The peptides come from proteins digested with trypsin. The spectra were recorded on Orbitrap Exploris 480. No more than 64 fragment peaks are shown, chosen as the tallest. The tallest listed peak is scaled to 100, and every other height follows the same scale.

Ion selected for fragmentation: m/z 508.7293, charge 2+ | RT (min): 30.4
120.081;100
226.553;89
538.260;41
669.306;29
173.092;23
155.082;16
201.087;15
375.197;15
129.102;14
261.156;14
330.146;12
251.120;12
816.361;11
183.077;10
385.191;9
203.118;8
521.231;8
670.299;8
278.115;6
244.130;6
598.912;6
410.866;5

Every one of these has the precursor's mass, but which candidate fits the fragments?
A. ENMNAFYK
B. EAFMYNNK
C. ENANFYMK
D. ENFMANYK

B, which is EAFMYNNK. Compare the matched b and y ions: 0 for A, 6 for B, 0 for C and 0 for D.

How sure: confident
Fragment annotation: y2 = 261.156; y3 = 375.197; y4 = 538.260; y5 = 669.306; y6 = 816.361; b2 = 201.087; y1-H2O = 129.102; y2-NH3 = 244.130; y4-NH3 = 521.231; b2-H2O = 183.077; b3-H2O = 330.146; a2 = 173.092; internal-YN = 278.115; F immonium = 120.081